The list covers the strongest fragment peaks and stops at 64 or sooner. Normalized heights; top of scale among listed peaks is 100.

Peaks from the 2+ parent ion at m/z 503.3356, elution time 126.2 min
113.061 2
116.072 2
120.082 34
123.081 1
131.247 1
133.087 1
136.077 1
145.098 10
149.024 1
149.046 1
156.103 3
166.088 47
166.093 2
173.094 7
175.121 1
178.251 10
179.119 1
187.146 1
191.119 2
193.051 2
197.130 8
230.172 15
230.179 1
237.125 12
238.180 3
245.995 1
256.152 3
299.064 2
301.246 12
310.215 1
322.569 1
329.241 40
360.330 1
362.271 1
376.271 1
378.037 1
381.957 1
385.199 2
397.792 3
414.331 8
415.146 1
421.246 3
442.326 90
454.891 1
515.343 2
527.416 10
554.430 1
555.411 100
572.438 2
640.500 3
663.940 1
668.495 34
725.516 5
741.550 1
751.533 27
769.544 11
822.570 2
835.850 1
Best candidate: (+229.16)-VIILTAF (very strong, 98%)
Chemical formula: C47[13C]4H85N8[15N]O11
Backbone bonds with an ion: 6 of 6
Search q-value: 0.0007
Organism: Desulfitobacterium hafniense
Precursor neutral mass: 1004.657 Da
Peptide ends: one end was not made by the enzyme
Fragment annotation:
113.061 2 unknown
116.072 2 unknown
120.082 34 F immonium
123.081 1 unknown
131.247 1 unknown
133.087 1 unknown
136.077 1 unknown
145.098 10 internal-TA-CO
149.024 1 unknown
149.046 1 unknown
156.103 3 unknown
166.088 47 y1
166.093 2 unknown
173.094 7 internal-TA
175.121 1 unknown
178.251 10 unknown
179.119 1 unknown
187.146 1 unknown
191.119 2 unknown
193.051 2 unknown
197.130 8 unknown
230.172 15 cleaved tag
230.179 1 unknown
237.125 12 y2
238.180 3 unknown
245.995 1 unknown
256.152 3 unknown
299.064 2 unknown
301.246 12 a1
310.215 1 unknown
322.569 1 unknown
329.241 40 b1
360.330 1 unknown
362.271 1 unknown
376.271 1 unknown
378.037 1 unknown
381.957 1 unknown
385.199 2 unknown
397.792 3 unknown
414.331 8 a2
415.146 1 unknown
421.246 3 unknown
442.326 90 b2
454.891 1 unknown
515.343 2 unknown
527.416 10 a3
554.430 1 unknown
555.411 100 b3
572.438 2 unknown
640.500 3 a4
663.940 1 unknown
668.495 34 b4
725.516 5 unknown
741.550 1 a5
751.533 27 b5-H2O
769.544 11 b5
822.570 2 b6-H2O
835.850 1 unknown

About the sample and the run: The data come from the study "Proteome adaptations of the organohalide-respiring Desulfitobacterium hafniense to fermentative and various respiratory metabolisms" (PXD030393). Sample organism: Desulfitobacterium hafniense DCB-2. Recorded for this sample: strain: DCB-2; material: cells; extract: OFF-Gel peptide fraction; fraction: 06. The enzyme used for digestion was trypsin. Peptides were fragmented with HCD and the spectra were recorded on Orbitrap Fusion Lumos.